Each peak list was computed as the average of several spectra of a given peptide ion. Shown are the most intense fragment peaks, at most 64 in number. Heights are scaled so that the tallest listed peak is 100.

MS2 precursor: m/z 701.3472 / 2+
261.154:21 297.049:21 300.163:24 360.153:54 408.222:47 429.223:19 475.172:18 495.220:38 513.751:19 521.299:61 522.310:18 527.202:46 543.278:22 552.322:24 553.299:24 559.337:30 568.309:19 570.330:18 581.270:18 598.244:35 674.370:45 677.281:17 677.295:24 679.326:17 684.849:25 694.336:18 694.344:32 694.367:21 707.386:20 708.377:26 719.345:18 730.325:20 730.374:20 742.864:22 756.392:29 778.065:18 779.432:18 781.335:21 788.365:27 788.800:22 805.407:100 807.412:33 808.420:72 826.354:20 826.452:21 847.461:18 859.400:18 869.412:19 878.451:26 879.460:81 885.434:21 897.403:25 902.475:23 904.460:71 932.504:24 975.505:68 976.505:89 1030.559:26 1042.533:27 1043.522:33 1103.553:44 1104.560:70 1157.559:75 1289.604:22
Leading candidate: LMDYATWIFNK, probability 0.99
Elemental formula: C67H96N14O17S
Matched intensity: 26%
Stretches of unproven order: L1-M2, N10-K11
Assigned peaks:
261.154 21 y(2)
297.049 21 ?
300.163 24 ?
360.153 54 b(3)
408.222 47 y(3)
429.223 19 ?
475.172 18 ?
495.220 38 ?
513.751 19 ?
521.299 61 y(4)
522.310 18 y(4) iso1
527.202 46 ?
543.278 22 ?
552.322 24 ?
553.299 24 ?
559.337 30 ?
568.309 19 ?
570.330 18 ?
581.270 18 ?
598.244 35 ?
674.370 45 ?
677.281 17 ?
677.295 24 b(6)-H2O
679.326 17 ?
684.849 25 ?
694.336 18 ?
694.344 32 ?
694.367 21 ?
707.386 20 y(5)
708.377 26 ?
719.345 18 ?
730.325 20 ?
730.374 20 ?
742.864 22 ?
756.392 29 ?
778.065 18 ?
779.432 18 ?
781.335 21 ?
788.365 27 ?
788.800 22 ?
805.407 100 ?
807.412 33 ?
808.420 72 y(6)
826.354 20 ?
826.452 21 ?
847.461 18 ?
859.400 18 ?
869.412 19 ?
878.451 26 ?
879.460 81 y(7)
885.434 21 ?
897.403 25 ?
902.475 23 ?
904.460 71 ?
932.504 24 ?
975.505 68 ?
976.505 89 ?
1030.559 26 ?
1042.533 27 y(8)
1043.522 33 y(8) iso1
1103.553 44 ?
1104.560 70 ?
1157.559 75 y(9)
1289.604 22 ?

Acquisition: The sample was sourced from Zea mays. The fragments were produced by CID.